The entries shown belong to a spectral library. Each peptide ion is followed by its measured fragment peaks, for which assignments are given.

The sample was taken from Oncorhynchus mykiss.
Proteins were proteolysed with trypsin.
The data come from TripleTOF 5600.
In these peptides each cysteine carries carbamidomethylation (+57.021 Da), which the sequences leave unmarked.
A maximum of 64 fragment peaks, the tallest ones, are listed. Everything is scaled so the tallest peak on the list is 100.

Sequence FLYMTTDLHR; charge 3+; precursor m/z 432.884
214.161[3]
215.091[3]
215.139[5]
217.093[7]
219.113[44]
229.115[3]
233.167[65] <a2+>
234.173[6]
249.157[7]
253.143[5]
261.164[17] <b2+>
267.117[30]
268.112[7]
277.161[7]
290.152[11]
295.116[13]
312.173[15] <y2+>
377.191[8]
378.826[10]
396.841[21]
403.237[10]
414.848[17]
421.187[8]
425.262[33] <y3+>
476.275[10]
518.754[28] <y8++>
519.248[32]
536.344[12]
540.291[25] <y4+>
575.788[7]
623.339[17] <y5-H2O+>
637.346[18]
641.342[32] <y5+>
642.333[3]
649.435[10]
651.391[5]
706.343[3]
725.349[7] <y6-NH3+>
726.356[7]
726.400[6]
742.385[100] <y6+>
752.384[8]
794.365[3]
855.419[9] <y7-H2O+>
864.420[3]
873.433[12] <y7+>
873.436[42]
895.375[5]
954.485[5]
1037.507[5]
1050.489[2]
Match probability: 99%

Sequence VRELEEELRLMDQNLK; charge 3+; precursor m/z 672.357
200.139[3]
212.161[3]
227.179[5]
234.141[5]
239.154[5] <b2-NH3+>
256.174[3] <b2+>
260.196[5] <y2+>
263.130[3]
325.221[3]
341.216[3]
347.098[3]
360.169[3]
467.249[5]
499.223[6]
502.272[5]
565.824[6] <y9++>
566.321[11]
570.305[5]
577.813[5] <b9++>
600.330[5]
627.338[6] <b5+>
629.340[5]
788.500[9]
812.919[6] <b13-NH3++>
821.404[6] <b13++>
821.920[8]
837.363[6]
857.445[8]
864.448[6]
878.436[25] <b14++>
885.433[23] <b7+>
887.446[6]
920.984[17]
944.002[6]
951.445[5]
997.546[6]
1063.516[3]
1116.509[5]
1116.575[5]
1117.543[3]
1117.612[3]
1119.608[3]
1130.553[3]
1138.623[5]
1139.535[3]
1144.487[3]
1149.588[3]
1245.682[3]
1251.656[3]
1258.589[3]
1372.672[3]
1470.673[3]
1496.737[3] <b12-NH3+>
1497.790[2]
1513.768[30] <b12+>
1868.943[14] <b15+>
2015.057[100] <p+>
Match probability: 99%

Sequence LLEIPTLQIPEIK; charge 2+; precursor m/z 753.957
201.117[4]
211.144[2] <internal IP>
213.090[4]
215.135[6]
219.073[2]
219.142[2]
226.117[5]
227.113[5]
227.178[34] <b2+>
228.173[4]
232.142[4]
240.144[5]
242.148[9] <internal LQ>
243.137[14]
244.094[5]
260.200[10] <y2+>
312.186[6]
356.218[59] <b3+>
357.208[6]
389.237[6] <y3+>
440.258[35]
441.311[11]
469.298[5] <b4+>
486.292[35] <y4+>
512.269[5]
520.319[5]
525.344[4]
553.343[16]
554.337[6]
599.379[7] <y5+>
640.335[7]
690.366[5]
698.290[4]
727.431[6] <y6+>
745.295[4]
779.423[6]
793.409[4]
840.464[7]
862.440[5]
881.433[4]
883.525[4]
892.513[4]
941.556[5] <y8+>
958.478[4]
993.478[6]
1020.591[7] <y9-H2O+>
1038.618[100] <y9+>
1094.520[4]
1110.592[4]
1146.510[3]
1150.601[4]
1151.642[3]
1151.710[4] <y10+>
1151.780[4]
1156.587[5]
1235.669[2]
1280.737[12] <y11+>
1281.758[5]
1303.651[2]
1307.726[2]
1342.706[2]
1377.665[2]
1392.728[4]
1394.771[2]
Match probability: 99%